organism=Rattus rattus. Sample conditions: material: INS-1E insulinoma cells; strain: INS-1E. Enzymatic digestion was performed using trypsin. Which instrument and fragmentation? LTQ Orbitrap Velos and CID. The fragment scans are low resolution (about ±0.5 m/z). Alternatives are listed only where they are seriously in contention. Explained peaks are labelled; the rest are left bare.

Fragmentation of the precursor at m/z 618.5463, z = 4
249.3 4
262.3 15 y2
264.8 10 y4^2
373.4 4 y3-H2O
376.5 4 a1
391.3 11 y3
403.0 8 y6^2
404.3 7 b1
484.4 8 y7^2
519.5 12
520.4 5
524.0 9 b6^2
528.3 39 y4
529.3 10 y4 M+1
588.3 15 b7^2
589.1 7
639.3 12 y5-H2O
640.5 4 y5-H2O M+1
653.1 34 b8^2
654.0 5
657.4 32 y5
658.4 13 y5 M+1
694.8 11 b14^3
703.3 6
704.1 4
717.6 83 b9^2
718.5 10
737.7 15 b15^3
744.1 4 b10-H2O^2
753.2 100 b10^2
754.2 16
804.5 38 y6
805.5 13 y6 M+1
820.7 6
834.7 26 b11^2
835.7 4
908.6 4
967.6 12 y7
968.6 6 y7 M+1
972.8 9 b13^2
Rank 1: (+304.21)-VVREEEEEEAYFEHESR (prob. 0.99)
Mods: an iTRAQ 8-plex tag on the N-terminus
Theoretical neutral mass: 2470.1555 Da
Precursor error: +0.2 ppm
Cleavages seen: 11 of 16
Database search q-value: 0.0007
Protein: PNMA family member 2 (Pnma2, D4A068)
Position in protein: 330-346
Observed mass: 2470.156 Da
Residues whose order the peaks leave open: V2-E6, S16-R17